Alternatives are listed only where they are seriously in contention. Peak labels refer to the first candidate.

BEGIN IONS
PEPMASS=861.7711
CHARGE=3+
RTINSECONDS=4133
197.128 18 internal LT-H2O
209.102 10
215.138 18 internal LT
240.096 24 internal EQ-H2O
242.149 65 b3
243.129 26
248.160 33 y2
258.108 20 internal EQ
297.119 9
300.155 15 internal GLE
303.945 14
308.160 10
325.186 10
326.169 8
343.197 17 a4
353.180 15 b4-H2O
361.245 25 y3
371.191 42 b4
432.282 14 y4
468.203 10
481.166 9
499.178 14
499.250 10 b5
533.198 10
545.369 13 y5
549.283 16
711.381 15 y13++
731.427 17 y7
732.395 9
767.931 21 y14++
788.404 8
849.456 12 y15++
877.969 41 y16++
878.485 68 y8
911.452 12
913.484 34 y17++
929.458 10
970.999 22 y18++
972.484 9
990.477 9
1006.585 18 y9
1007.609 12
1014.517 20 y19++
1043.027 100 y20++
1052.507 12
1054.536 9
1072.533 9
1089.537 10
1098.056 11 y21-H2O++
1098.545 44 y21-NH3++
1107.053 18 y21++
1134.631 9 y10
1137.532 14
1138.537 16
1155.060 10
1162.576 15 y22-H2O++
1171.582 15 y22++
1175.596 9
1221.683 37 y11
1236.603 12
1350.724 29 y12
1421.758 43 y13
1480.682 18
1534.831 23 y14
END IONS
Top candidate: AGLEQGSDAGYLAESQKFGELALTK, probability 99%
Modifications: none; Theoretical neutral mass: 2582.2864 Da; Bond coverage: 20 of 24; Source protein: Trifunctional enzyme subunit alpha, mitochondrial (Hadha, Q8BMS1); Position in protein: 310-334; Protein's organism: Mus musculus; Measured neutral mass: 2582.291 Da

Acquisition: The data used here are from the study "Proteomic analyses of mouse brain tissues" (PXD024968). The sample was sourced from Mus musculus. The proteins were cleaved with trypsin. Instrument: Q Exactive HF, HCD.